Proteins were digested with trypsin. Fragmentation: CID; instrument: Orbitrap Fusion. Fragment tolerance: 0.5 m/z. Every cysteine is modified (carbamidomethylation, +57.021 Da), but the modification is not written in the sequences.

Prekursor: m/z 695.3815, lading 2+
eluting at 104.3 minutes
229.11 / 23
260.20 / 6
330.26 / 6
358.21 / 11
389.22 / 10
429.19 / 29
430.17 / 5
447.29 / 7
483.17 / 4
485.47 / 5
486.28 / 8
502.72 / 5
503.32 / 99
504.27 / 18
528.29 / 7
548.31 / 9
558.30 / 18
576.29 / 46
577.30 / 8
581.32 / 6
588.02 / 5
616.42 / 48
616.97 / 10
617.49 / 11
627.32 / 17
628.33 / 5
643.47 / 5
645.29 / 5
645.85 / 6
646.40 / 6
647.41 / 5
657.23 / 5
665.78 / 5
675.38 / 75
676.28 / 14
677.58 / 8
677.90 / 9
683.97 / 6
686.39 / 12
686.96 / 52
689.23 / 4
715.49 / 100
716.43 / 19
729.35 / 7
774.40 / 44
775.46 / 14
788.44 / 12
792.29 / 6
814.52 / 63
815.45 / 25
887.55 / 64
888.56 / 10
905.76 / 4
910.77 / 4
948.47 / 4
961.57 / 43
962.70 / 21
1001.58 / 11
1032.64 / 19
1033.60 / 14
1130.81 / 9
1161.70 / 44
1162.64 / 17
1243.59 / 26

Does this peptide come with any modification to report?
None.

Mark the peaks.
260.20 -> y_2, 389.22 -> y_3, 503.32 -> y_4, 616.42 -> y_5, 715.49 -> y_6, 814.52 -> y_7, 961.57 -> y_8, 1032.64 -> y_9, 1161.70 -> y_10, 581.32 -> y_10^2, 645.85 -> y_11^2, 229.11 -> b_2, 358.21 -> b_3, 429.19 -> b_4, 576.29 -> b_5, 675.38 -> b_6, 774.40 -> b_7, 887.55 -> b_8, 1001.58 -> b_9, 1243.59 -> b_11, 486.28 -> y_4-NH3, 558.30 -> b_5-H2O, 657.23 -> b_6-H2O, 330.26 -> a_3, 548.31 -> a_5, 686.39 -> precursor-H2O^2, 430.17 -> b_4 isotope, 504.27 -> y_4 isotope, 577.30 -> b_5 isotope, 676.28 -> b_6 isotope, 716.43 -> y_6 isotope, 775.46 -> b_7 isotope, 815.45 -> y_7 isotope, 888.56 -> b_8 isotope, 962.70 -> y_8 isotope, 1033.60 -> y_9 isotope, 1162.64 -> y_10 isotope

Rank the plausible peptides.
VEEAFVVLNELK 99%

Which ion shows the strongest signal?
It is y_6 at m/z 715.49: the last 6 residues (VLNELK), charge 1+.